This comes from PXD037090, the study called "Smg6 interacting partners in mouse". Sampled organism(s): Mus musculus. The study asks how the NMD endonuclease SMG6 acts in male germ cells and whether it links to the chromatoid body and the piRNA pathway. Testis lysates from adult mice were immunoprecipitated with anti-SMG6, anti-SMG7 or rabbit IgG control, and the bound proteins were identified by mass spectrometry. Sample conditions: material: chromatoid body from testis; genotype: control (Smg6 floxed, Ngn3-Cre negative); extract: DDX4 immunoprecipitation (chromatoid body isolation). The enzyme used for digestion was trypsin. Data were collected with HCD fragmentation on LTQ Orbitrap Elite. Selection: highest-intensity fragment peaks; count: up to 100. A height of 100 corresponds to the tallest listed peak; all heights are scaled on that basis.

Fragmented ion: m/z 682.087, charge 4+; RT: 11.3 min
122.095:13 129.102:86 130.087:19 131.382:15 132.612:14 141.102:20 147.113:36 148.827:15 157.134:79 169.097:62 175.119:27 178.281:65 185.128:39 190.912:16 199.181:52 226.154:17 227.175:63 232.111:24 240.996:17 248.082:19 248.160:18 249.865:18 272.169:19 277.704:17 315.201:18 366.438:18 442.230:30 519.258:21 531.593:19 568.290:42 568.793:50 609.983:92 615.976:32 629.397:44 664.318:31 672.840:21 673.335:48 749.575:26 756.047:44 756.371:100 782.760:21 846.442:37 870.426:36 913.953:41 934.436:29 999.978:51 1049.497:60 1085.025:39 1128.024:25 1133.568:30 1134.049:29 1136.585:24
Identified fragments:
y(1) +K: 147.113
y(6): 629.397
y(6)^2: 315.201
y(17)^2: 870.426
y(18)^2 +S: 913.953
y(20)^2 +GD: 999.978
y(21)^2 +V: 1049.497
y(22)^2 +A: 1085.025
y(23)^2 +P: 1133.568
y(23)^3: 756.047
b(2) +AL: 185.128
y(1)-18: 129.102
y(1)-17: 130.087
b(5)-18: 442.230
a(2): 157.134
Proposed peptide: ALSSTPAVGDSPENHSGSVESSPGSLKK, 0.90
Chemical formula: C113H185N33O45
Intensity explained: 36%
Backbone bonds with an ion: 9 of 27
Organism: Mus musculus
Neutral mass: 2724.319 Da
Residues whose order the peaks leave open: A1-L2, S3-T5, G9-D10, P12-S22, P23-K27